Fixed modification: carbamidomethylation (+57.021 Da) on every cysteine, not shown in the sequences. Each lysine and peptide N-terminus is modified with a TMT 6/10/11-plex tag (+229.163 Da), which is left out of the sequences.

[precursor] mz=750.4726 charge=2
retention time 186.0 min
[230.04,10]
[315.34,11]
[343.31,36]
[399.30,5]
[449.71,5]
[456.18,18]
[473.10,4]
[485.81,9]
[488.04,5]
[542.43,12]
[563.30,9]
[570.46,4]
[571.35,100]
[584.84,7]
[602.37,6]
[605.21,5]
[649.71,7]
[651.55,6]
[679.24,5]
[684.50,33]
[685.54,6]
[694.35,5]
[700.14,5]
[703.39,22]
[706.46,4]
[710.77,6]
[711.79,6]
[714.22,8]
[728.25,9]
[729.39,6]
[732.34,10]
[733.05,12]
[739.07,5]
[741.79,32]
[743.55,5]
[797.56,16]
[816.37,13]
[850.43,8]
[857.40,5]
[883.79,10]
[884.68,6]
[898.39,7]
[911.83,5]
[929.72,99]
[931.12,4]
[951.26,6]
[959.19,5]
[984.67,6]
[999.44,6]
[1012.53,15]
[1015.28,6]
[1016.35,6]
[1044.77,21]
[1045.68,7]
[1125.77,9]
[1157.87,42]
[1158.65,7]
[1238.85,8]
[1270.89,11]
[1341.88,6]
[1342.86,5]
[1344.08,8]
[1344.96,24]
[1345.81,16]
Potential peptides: {"LIDLITNLLSR": 0.99}
Molecular formula: C65[13C]4H123N16[15N]O19 | Calculated monoisotopic mass: 1498.9286 Da | Mass error: +1.4 ppm | Share of listed intensity explained: 60% | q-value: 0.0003 | Taxon: Paratrimastix pyriformis
Peaks accounted for:
a1: 315.34
b1: 343.31
b2: 456.18
b3: 571.35
y5: 602.37
b4: 684.50
y6: 703.39
p-18^2: 741.79
b5: 797.56
y7: 816.37
y8: 929.72
a7: 984.67
b7: 1012.53
y9: 1044.77
y9 isotope: 1045.68
b8: 1125.77
y10: 1157.87
b9: 1238.85

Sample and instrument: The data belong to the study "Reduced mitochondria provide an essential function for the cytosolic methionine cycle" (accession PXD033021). Organism: Paratrimastix pyriformis. Protease for the digest: trypsin. The fragmentation method was CID, and the measurements were made on Orbitrap Fusion. Expect fragment mass errors of up to 0.5 m/z.